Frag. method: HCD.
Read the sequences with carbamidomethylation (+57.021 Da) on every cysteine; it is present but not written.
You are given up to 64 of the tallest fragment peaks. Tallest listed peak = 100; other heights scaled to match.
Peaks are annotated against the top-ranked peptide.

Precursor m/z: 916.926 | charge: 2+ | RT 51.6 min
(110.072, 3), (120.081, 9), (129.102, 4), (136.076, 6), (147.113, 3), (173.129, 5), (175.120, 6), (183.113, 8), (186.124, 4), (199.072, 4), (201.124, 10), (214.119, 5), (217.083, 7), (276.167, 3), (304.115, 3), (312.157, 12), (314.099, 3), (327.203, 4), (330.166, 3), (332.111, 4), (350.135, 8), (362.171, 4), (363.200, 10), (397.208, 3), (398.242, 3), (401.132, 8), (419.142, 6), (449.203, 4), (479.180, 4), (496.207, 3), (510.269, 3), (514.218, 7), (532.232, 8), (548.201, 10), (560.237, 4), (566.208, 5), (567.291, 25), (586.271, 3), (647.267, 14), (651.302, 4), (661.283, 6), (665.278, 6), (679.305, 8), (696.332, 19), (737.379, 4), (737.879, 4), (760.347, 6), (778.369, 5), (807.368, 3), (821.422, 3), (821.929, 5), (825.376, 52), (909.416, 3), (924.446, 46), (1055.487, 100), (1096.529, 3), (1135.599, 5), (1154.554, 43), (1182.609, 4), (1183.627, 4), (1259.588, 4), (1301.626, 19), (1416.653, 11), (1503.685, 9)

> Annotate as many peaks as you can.
175.120 (y1), 276.167 (y2), 363.200 (y3), 510.269 (y4), 567.291 (y5), 696.332 (y6), 825.376 (y7), 924.446 (y8), 1055.487 (y9), 1154.554 (y10), 1301.626 (y11), 1416.653 (y12), 1503.685 (y13), 201.124 (b2), 330.166 (b3), 532.232 (b5), 778.369 (b7), 807.368 (y7-H2O), 183.113 (b2-H2O), 312.157 (b3-H2O), 514.218 (b5-H2O), 661.283 (b6-H2O), 760.347 (b7-H2O), 173.129 (a2), 199.072 (internal SE-H2O), 217.083 (internal SE), 304.115 (internal SES), 314.099 (internal ESD-H2O), 332.111 (internal ESD), 350.135 (internal SDF), 362.171 (internal DFV), 419.142 (internal SESD), 449.203 (internal SDFV), 479.180 (internal ESDF), 120.081 (immonium F)

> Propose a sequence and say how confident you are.
LSESDFVMVEEGFSTR
P(correct): 99%
Alternatives: nothing close